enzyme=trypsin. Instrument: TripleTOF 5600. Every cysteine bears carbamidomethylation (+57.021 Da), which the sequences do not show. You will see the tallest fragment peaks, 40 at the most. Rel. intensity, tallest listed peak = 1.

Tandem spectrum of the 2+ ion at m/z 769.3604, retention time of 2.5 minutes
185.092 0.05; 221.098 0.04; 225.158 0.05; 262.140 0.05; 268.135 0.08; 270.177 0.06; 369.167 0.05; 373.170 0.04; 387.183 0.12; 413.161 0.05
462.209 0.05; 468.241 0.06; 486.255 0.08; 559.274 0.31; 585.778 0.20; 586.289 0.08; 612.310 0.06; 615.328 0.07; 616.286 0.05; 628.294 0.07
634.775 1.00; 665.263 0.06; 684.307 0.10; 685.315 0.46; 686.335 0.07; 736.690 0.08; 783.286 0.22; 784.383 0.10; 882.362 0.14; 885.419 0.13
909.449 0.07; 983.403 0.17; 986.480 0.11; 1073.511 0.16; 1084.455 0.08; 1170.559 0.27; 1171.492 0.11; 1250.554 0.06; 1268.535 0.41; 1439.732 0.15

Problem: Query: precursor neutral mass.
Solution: 1536.706 Da, i.e. (m/z − 1.00728) × 2.

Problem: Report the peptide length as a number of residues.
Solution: Residue count: 15.

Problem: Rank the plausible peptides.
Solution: LGVPSTTVGS[Phospho]PAEDK
Chance of being right: 99%

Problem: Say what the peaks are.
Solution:
int PS	185.092
y2	262.140
b3	270.177
y3-18	373.170
int PSTTV	486.255
y5	559.274
y12-98^2	585.778
y6-98	628.294
y12^2	634.775
y13^2	684.307
y7-98	685.315
y7	783.286
y8-98	784.383
y8	882.362
y9-98	885.419
y9	983.403
y10-98	986.480
y11-98	1073.511
y10	1084.455
y12-98	1170.559
y11	1171.492
y12-18	1250.554
y12	1268.535

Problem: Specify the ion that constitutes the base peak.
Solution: Peak at m/z 634.775, assigned y12^2: the last 12 residues (PSTTVGSPAEDK), charge 2+.

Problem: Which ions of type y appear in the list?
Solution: y2, y5, y7, y8, y9, y10, y11, y12 and y13.